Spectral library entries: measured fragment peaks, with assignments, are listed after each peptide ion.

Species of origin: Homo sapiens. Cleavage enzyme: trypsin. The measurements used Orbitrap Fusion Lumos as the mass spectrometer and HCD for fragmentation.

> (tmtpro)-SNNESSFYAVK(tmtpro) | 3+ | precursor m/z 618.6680
120.08  205 (immonium F)
136.08  164 (immonium Y)
178.40  36
178.40  154
178.41  999
207.11  41 (SF-CO internal)
230.17  38
235.11  37 (SF internal)
283.14  34
305.21  72 (intact tag)
366.68  34
375.19  136
392.25  125 (b1)
415.76  33
444.21  50
451.32  340 (y1)
453.22  47
475.32  57
477.34  58
487.32  58
505.33  341
506.29  51 (b2)
508.30  52
550.39  263 (y2)
580.36  79
590.42  88
603.38  63
620.33  102 (b3)
621.43  208 (y3)
693.45  37
731.44  61
749.37  72 (b4)
784.49  77 (y4)
818.39  32 (b5-H2O)
836.41  46 (b5)
905.43  239 (b6-H2O)
923.44  182 (b6)
1052.50  37 (b7-H2O)
1070.51  131 (b7)
1821.48  41
Confidence: confident, 99%

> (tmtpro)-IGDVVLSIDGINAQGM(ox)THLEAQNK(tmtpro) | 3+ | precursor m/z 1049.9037
138.06  88
178.40  560
178.41  999
230.17  142
305.21  157 (intact tag)
390.30  101 (a1)
418.30  224 (b1)
451.32  255 (y1)
565.36  166 (y2)
572.33  80 (y7++)
590.35  362 (b3)
689.42  263 (b4)
693.42  176 (y3)
724.88  73 (y10++)
764.46  287 (y4)
788.48  390 (b5)
893.50  332 (y5)
901.57  347 (b6)
966.50  96 (y15++)
970.59  112 (b7-H2O)
988.60  147 (b7)
1006.59  210 (y6)
1022.90  137
1028.57  173 (prec-CH4SO+++)
1028.91  623
1044.56  172
1083.67  104 (b8-H2O)
1092.57  73
1143.64  172 (y7)
1161.13  89
1216.71  240 (b9)
1273.73  108 (b10)
1386.81  82 (b11)
1387.82  82 (b11 iso1)
1448.75  85 (y10)
1462.29  89
1464.29  82
1494.79  95
1500.86  91 (b12)
1822.15  100
Confidence: confident, 99%

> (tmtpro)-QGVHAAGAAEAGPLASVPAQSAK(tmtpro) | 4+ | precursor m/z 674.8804
116.07  48
178.41  945
178.41  319
183.15  87
297.16  131 (PAQ internal)
345.69  52
351.20  73
360.22  61 (y4-H2O++)
363.72  47 (b4++)
399.23  59 (b5++)
442.24  47
451.32  199 (y1)
453.27  206 (y6++)
463.26  102 (b7++)
498.78  221 (b8++)
522.36  155 (y2)
534.30  169 (b9++)
584.82  66
598.82  383 (b10++)
609.39  277 (y3)
625.33  66 (b11-H2O++)
625.84  73 (b11-H2O++ iso1)
634.34  289 (b11++)
653.85  247 (b12-H2O++)
662.85  999 (b12++)
690.37  143
711.38  83 (b13++)
720.42  54 (y4-NH3)
726.42  60 (b4)
737.45  84 (y4)
753.92  58
767.92  113 (b14++)
797.46  73 (b5)
803.45  61
808.49  88 (y5)
837.95  205 (b16-H2O++)
902.53  78
905.54  693 (y6)
1267.67  60 (b11)
1821.75  51
Confidence: confident, 98%

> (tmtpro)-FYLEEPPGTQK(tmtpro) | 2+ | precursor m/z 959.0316
178.40  33
178.41  999
178.41  139
178.42  36
199.79  13
230.17  22
305.21  31 (intact tag)
323.23  13
424.29  17 (a1)
451.32  28 (y1)
452.28  57 (b1)
466.28  15 (y6++)
615.35  47 (b2)
728.43  39 (b3)
737.45  18 (y4)
776.43  14
796.45  22
829.48  15 (a4)
834.50  45 (y5)
857.47  65 (b4)
891.92  16
926.95  84
927.02  25
929.28  23
931.55  214 (y6)
986.52  92 (b5)
1042.58  14 (y7-H2O)
1060.59  14 (y7)
1077.52  27
1189.64  14 (y8)
1193.00  17
1197.59  31
1692.77  24
1695.78  18
1697.77  14
1755.91  19
1756.90  28
1759.91  17
1761.92  33
1821.43  36
Confidence: confident, 99%